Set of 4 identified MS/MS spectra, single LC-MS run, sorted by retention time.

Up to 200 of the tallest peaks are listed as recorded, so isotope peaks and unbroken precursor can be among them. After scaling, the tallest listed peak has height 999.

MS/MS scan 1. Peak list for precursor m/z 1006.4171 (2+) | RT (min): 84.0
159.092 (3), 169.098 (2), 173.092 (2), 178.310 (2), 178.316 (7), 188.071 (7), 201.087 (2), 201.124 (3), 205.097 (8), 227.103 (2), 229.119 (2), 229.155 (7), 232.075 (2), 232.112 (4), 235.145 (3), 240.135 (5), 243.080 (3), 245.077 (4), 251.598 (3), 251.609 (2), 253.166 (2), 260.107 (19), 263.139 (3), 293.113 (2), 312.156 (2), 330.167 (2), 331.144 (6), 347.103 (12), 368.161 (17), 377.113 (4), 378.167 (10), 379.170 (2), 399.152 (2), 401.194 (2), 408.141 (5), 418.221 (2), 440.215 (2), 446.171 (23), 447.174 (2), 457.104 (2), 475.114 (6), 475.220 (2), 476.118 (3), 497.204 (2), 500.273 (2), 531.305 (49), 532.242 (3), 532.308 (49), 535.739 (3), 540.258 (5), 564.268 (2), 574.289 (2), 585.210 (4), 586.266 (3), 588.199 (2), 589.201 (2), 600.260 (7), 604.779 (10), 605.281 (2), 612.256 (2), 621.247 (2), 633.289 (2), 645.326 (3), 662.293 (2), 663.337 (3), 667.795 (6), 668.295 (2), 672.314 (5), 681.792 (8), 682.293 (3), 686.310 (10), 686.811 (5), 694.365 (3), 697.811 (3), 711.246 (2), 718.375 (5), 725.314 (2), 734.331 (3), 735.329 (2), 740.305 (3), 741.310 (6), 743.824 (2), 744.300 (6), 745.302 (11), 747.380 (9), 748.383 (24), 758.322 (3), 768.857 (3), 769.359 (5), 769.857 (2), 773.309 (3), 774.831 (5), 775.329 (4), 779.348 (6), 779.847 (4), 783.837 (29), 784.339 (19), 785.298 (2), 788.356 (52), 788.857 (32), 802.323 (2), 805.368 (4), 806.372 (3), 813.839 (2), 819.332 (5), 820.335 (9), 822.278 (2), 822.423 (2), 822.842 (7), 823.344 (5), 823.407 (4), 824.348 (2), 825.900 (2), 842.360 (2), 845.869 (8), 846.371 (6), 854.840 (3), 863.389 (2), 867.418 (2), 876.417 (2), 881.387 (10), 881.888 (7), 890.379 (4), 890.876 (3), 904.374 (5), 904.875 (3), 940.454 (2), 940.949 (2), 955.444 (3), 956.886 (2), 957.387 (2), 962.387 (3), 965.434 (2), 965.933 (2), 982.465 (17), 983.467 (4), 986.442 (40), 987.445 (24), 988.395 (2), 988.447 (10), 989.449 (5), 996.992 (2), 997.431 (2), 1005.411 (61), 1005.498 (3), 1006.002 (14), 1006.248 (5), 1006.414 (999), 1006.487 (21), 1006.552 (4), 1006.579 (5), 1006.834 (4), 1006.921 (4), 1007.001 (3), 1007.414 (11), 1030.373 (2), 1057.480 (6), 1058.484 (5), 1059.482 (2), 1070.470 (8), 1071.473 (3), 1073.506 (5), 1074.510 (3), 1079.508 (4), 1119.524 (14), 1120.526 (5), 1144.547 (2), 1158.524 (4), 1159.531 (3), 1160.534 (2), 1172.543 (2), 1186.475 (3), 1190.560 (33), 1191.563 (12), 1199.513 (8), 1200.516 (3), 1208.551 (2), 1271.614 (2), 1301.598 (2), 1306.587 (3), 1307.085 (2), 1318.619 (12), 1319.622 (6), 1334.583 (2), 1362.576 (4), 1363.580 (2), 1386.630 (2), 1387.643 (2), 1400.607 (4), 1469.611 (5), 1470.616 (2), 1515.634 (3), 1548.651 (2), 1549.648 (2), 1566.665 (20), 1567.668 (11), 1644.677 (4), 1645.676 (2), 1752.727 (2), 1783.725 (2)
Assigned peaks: 205.097 = y1, 368.161 = y2, 497.204 = y3, 725.314 = y5, 982.465 = y7, 1119.524 = y8, 1190.560 = y9, 1318.619 = y10, 1469.611 = y11, 1566.665 = y12, 783.837 = y12(2+), 1752.727 = y14, 956.886 = y15(2+), 260.107 = b2, 331.144 = b3, 446.171 = b4, 822.278 = b7, 1030.373 = b9, 1186.475 = b10, 1400.607 = b12, 1515.634 = b13, 758.322 = b13(2+), 1644.677 = b14, 822.842 = b14(2+), 904.374 = b15(2+), 965.434 = y7-NH3, 1172.543 = y9-H2O, 1301.598 = y10-NH3, 1548.651 = y12-H2O, 774.831 = y12-H2O(2+), 813.839 = b14-H2O(2+), 232.112 = a2, 1006.414 = precursor(2+), 312.156 = int(TLD-H2O), 330.167 = int(TLD), 347.103 = int(C(+57.02)AD), 377.113 = int(PC(+47.98)Q), 408.141 = int(DEY), 585.210 = int(PC(+47.98)QAH), 741.310 = int(PC(+47.98)QAHR), 159.092 = immonium W, 447.174 = b4 isotope, 775.329 = y12-H2O(2+) isotope, 784.339 = y12(2+) isotope, 823.344 = b14(2+) isotope, 904.875 = b15(2+) isotope, 957.387 = y15(2+) isotope, 983.467 = y7 isotope, 1120.526 = y8 isotope, 1191.563 = y9 isotope, 1319.622 = y10 isotope, 1470.616 = y11 isotope, 1549.648 = y12-H2O isotope, 1567.668 = y12 isotope, 1645.676 = b14 isotope
Proposed peptides:
1) VC(+57.02)ADPC(+47.98)QAHRTLDEYW - 90%
Error: -0.2 ppm
Bonds covered: 15 of 15
Organism: Homo sapiens

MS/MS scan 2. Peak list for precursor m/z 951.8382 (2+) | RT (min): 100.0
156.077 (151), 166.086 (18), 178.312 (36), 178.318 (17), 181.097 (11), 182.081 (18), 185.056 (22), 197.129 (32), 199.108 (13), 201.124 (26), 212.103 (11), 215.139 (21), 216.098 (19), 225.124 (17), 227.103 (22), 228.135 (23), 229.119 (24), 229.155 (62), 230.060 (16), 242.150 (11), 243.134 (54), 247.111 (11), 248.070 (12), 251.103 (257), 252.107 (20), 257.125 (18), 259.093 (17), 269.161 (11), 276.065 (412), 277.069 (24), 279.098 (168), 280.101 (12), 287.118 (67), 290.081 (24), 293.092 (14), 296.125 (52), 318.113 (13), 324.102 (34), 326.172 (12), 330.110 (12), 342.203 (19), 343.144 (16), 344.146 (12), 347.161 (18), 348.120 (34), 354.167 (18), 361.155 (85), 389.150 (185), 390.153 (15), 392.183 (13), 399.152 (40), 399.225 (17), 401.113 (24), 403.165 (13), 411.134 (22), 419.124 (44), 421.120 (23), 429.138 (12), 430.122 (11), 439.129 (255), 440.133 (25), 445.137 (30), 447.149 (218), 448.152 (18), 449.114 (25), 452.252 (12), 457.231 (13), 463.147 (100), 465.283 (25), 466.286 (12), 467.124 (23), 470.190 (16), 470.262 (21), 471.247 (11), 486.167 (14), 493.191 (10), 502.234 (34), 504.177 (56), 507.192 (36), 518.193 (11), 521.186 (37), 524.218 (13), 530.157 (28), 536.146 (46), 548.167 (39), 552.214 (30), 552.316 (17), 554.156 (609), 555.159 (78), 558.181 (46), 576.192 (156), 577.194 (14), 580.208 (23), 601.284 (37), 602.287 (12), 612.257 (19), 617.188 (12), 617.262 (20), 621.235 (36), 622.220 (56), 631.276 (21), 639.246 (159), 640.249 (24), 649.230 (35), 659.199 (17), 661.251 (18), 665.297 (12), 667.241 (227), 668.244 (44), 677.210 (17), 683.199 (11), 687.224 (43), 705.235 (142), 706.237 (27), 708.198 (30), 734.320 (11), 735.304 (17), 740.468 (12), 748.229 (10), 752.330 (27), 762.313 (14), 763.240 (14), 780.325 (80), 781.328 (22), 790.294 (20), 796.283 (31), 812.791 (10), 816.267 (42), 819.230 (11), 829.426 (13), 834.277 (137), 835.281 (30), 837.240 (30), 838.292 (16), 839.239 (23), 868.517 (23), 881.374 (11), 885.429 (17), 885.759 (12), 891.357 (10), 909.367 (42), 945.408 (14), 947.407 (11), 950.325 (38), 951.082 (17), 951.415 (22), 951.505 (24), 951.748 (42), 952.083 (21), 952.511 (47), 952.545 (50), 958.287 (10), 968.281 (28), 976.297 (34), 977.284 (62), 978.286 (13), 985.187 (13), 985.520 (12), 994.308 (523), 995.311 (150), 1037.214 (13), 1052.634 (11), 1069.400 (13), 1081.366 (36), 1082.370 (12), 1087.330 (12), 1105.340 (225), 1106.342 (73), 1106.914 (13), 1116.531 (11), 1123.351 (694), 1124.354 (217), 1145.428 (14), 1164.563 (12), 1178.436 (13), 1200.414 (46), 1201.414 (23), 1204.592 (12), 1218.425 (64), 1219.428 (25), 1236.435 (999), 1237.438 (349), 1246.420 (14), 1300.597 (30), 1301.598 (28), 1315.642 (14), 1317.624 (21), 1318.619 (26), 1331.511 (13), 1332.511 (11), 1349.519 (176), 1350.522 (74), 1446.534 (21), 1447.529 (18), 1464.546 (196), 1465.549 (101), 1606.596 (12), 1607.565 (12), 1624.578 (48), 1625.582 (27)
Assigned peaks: 156.077 = y1, 287.118 = y2, 447.149 = y3, 576.192 = y4, 705.235 = y5, 834.277 = y6, 994.308 = y7, 1123.351 = y8, 1236.435 = y9, 1349.519 = y10, 1464.546 = y11, 1624.578 = y12, 812.791 = y12(2+), 279.098 = b2, 439.129 = b3, 554.156 = b4, 667.241 = b5, 780.325 = b6, 909.367 = b7, 1069.400 = b8, 429.138 = y3-H2O, 558.181 = y4-H2O, 687.224 = y5-H2O, 816.267 = y6-H2O, 976.297 = y7-H2O, 1105.340 = y8-H2O, 1218.425 = y9-H2O, 1331.511 = y10-H2O, 1446.534 = y11-H2O, 421.120 = b3-H2O, 536.146 = b4-H2O, 649.230 = b5-H2O, 762.313 = b6-H2O, 891.357 = b7-H2O, 251.103 = a2, 411.134 = a3, 639.246 = a5, 752.330 = a6, 881.374 = a7, 201.124 = int(DI-CO), 215.139 = int(LE-CO), 225.124 = int(LE-H2O), 229.119 = int(DI), 243.134 = int(LE), 248.070 = int(C(+57.02)D-CO), 259.093 = int(EE), 276.065 = int(C(+57.02)D), 290.081 = int(EC(+57.02)), 324.102 = int(YC(+57.02)), 342.203 = int(DIL), 389.150 = int(C(+57.02)DI), 401.113 = int(EC(+57.02)E-H2O), 403.165 = int(LEC(+57.02)), 419.124 = int(EC(+57.02)E), 471.247 = int(DILE), 502.234 = int(C(+57.02)DIL), 548.167 = int(EC(+57.02)EE), 552.214 = int(YC(+57.02)DI), 252.107 = a2 isotope, 277.069 = int(C(+57.02)D) isotope, 280.101 = b2 isotope, 390.153 = int(C(+57.02)DI) isotope, 440.133 = b3 isotope, 448.152 = y3 isotope, 555.159 = b4 isotope, 577.194 = y4 isotope, 640.249 = a5 isotope, 668.244 = b5 isotope, 706.237 = y5 isotope, 781.328 = b6 isotope, 835.281 = y6 isotope, 995.311 = y7 isotope, 1106.342 = y8-H2O isotope, 1124.354 = y8 isotope, 1219.428 = y9-H2O isotope, 1237.438 = y9 isotope, 1332.511 = y10-H2O isotope, 1350.522 = y10 isotope, 1447.529 = y11-H2O isotope, 1465.549 = y11 isotope, 1625.582 = y12 isotope
Proposed peptides:
1) DYC(+57.02)DILEC(+57.02)EEEC(+57.02)MH - 99%
Error: +2.2 ppm
Bonds covered: 12 of 13
Organism: Homo sapiens
Peptide ends: one end was not made by the enzyme

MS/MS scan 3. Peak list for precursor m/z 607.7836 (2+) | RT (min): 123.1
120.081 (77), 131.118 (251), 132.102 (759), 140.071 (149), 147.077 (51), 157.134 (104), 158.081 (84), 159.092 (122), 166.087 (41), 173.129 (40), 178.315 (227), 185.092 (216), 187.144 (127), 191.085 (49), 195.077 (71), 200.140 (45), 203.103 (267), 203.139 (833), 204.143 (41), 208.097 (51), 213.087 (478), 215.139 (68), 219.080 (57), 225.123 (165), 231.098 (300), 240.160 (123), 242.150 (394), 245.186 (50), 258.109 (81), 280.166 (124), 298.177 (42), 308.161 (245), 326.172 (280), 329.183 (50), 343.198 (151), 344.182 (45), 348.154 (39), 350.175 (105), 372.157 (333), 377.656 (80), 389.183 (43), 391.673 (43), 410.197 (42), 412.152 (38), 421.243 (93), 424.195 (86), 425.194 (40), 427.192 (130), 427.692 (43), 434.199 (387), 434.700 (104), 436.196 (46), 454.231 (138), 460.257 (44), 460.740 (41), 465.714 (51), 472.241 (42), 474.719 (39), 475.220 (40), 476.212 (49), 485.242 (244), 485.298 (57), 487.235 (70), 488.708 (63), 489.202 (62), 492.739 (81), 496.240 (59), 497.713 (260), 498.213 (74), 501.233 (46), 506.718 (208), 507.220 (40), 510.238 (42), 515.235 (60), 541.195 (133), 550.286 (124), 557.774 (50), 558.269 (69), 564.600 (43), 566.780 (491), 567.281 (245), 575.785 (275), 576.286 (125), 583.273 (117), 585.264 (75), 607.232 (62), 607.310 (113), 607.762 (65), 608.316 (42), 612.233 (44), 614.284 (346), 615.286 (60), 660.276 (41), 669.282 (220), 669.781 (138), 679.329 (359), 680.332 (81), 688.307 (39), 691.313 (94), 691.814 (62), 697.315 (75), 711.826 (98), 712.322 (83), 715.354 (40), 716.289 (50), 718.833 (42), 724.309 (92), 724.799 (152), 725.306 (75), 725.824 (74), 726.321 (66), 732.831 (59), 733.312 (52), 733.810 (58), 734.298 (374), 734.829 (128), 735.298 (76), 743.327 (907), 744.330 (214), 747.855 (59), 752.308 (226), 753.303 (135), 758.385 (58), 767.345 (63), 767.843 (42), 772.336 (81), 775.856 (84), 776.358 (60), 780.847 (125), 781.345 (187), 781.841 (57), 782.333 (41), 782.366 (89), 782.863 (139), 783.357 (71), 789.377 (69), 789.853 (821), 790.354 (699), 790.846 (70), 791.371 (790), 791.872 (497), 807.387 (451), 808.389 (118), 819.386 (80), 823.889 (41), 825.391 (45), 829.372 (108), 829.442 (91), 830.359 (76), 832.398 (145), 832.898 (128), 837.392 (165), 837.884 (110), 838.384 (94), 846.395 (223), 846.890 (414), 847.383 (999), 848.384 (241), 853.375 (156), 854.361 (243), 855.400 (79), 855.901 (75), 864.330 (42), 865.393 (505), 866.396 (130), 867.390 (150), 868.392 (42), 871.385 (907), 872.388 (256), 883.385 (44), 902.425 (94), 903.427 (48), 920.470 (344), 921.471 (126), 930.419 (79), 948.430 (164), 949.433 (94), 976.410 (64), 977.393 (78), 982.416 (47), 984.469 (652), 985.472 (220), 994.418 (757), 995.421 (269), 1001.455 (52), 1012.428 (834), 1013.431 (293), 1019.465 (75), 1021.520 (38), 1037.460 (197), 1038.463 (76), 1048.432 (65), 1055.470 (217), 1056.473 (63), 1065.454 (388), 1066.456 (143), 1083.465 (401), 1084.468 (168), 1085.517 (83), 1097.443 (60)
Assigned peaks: 132.102 = y1, 203.139 = y2, 350.175 = y3, 614.284 = y5, 743.327 = y6, 871.385 = y7, 984.469 = y8, 1085.517 = y9, 231.098 = b2, 344.182 = b3, 472.241 = b4, 752.308 = b6, 865.393 = b7, 1012.428 = b8, 1083.465 = b9, 550.286 = y5-CH4SO, 679.329 = y6-CH4SO, 807.387 = y7-CH4SO, 853.375 = y7-H2O, 854.361 = y7-NH3, 920.470 = y8-CH4SO, 1021.520 = y9-CH4SO, 213.087 = b2-H2O, 326.172 = b3-H2O, 454.231 = b4-H2O, 583.273 = b5-H2O, 734.298 = b6-H2O, 847.383 = b7-H2O, 948.430 = b8-CH4SO, 994.418 = b8-H2O, 1019.465 = b9-CH4SO, 1065.454 = b9-H2O, 203.103 = a2, 724.309 = a6, 837.392 = a7, 1055.470 = a9, 575.785 = precursor-CH4SO(2+), 187.144 = int(TL-CO), 191.085 = int(M(+15.99)A-CO), 215.139 = int(TL), 219.080 = int(M(+15.99)A), 242.150 = int(LQ), 258.109 = int(QE), 343.198 = int(TLQ), 412.152 = int(E(+21.98)LM(+15.99)), 541.195 = int(EE(+21.98)LM(+15.99)), 204.143 = y2 isotope, 576.286 = precursor-CH4SO(2+) isotope, 615.286 = y5 isotope, 680.332 = y6-CH4SO isotope, 725.306 = a6 isotope, 735.298 = b6-H2O isotope, 744.330 = y6 isotope, 808.389 = y7-CH4SO isotope, 848.384 = b7-H2O isotope, 866.396 = b7 isotope, 872.388 = y7 isotope, 921.471 = y8-CH4SO isotope, 949.433 = b8-CH4SO isotope, 985.472 = y8 isotope, 995.421 = b8-H2O isotope, 1013.431 = b8 isotope, 1056.473 = a9 isotope, 1066.456 = b9-H2O isotope, 1084.468 = b9 isotope
Proposed peptides:
1) ETLQEELM(+15.99)AL + a sodium ion in place of a proton (+21.982 Da) (site open) - 90%
Organism: Homo sapiens

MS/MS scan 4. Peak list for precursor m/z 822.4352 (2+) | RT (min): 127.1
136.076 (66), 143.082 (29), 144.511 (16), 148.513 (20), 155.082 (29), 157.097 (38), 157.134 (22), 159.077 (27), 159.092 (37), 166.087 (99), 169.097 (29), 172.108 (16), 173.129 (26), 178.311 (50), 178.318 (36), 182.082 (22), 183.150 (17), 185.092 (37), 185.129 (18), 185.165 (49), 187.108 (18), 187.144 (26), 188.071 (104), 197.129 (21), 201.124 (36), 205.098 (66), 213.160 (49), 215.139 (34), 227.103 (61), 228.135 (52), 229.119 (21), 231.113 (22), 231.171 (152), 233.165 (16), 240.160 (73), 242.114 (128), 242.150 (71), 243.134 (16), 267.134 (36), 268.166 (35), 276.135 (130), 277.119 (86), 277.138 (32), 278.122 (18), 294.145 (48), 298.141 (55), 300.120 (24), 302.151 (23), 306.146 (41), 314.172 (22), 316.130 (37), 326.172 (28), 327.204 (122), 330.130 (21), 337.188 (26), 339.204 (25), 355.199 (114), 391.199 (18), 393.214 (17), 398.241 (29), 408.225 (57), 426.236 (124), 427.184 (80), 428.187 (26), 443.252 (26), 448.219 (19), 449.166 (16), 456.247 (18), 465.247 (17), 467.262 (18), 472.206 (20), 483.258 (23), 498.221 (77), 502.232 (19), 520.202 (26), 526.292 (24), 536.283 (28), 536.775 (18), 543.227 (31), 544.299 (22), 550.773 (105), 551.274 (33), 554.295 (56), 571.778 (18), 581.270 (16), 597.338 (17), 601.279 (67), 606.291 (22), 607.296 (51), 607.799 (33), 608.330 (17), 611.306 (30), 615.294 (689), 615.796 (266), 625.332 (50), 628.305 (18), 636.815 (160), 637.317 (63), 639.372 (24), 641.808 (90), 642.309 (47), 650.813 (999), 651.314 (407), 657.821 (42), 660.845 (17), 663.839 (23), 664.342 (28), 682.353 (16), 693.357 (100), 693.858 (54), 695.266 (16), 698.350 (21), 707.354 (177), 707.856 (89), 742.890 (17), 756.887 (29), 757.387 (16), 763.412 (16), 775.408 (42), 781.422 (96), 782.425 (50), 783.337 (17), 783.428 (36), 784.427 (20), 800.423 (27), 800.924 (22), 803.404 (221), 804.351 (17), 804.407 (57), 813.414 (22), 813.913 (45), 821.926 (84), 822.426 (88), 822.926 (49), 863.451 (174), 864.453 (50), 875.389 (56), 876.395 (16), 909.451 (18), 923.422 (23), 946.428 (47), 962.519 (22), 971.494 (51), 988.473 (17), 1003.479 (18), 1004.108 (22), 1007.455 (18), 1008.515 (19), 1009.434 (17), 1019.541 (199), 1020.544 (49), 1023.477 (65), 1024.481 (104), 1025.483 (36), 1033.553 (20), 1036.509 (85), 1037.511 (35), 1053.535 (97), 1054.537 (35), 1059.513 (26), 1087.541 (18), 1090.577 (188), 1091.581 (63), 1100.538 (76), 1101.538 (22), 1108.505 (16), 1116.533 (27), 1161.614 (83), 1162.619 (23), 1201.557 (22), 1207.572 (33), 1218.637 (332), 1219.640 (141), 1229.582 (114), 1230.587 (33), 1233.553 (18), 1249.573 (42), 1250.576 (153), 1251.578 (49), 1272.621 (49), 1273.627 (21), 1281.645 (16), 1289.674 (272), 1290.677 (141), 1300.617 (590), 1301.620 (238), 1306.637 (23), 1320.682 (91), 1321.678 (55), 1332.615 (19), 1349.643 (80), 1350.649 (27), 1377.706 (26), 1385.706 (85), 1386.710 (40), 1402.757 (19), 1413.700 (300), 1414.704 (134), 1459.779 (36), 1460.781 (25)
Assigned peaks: 231.171 = y2, 863.451 = y8, 962.519 = y9, 1019.541 = y10, 1090.577 = y11, 1161.614 = y12, 1218.637 = y13, 1289.674 = y14, 1402.757 = y15, 1459.779 = y16, 185.092 = b2, 242.114 = b3, 355.199 = b4, 426.236 = b5, 483.258 = b6, 554.295 = b7, 625.332 = b8, 682.353 = b9, 781.422 = b10, 1100.538 = b13, 1229.582 = b14, 1300.617 = b15, 1413.700 = b16, 213.160 = y2-H2O, 337.188 = b4-H2O, 408.225 = b5-H2O, 465.247 = b6-H2O, 536.283 = b7-H2O, 664.342 = b9-H2O, 763.412 = b10-H2O, 157.097 = a2, 327.204 = a4, 398.241 = a5, 597.338 = a8, 1272.621 = a15, 1385.706 = a16, 228.135 = int(AGV), 242.150 = int(GLA), 268.166 = int(PGL), 314.172 = int(EAI), 339.204 = int(PGLA), 449.166 = int(PAE(+21.98)E), 467.262 = int(PGLAGA), 520.202 = int(PAE(+21.98)EA), 782.425 = b10 isotope, 783.428 = b10 2nd isotope, 784.427 = b10 3rd isotope, 864.453 = y8 isotope, 1020.544 = y10 isotope, 1091.581 = y11 isotope, 1101.538 = b13 isotope, 1162.619 = y12 isotope, 1219.640 = y13 isotope, 1230.587 = b14 isotope, 1273.627 = a15 isotope, 1290.677 = y14 isotope, 1301.620 = b15 isotope, 1386.710 = a16 isotope, 1414.704 = b16 isotope, 1460.781 = y16 isotope
Proposed peptides:
1) SPGLAGAAGVPAEEAIVL plus a sodium ion in place of a proton (+21.982 Da), site not determined - 90%
Organism: Homo sapiens

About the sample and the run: Species of origin: Homo sapiens. Immunoprecipitation with anti-THP+EHP antibody; urea denaturation, TCEP reduction, chloroacetamide alkylation, PNGase F deglycosylation, trypsin/LysC or chymotrypsin digestion, C18 cleanup; Orbitrap Fusion Lumos (CID or EThcD) or Exploris 480 with FAIMS. Proteins were cut into peptides with chymotrypsin. The spectra were recorded with HCD fragmentation.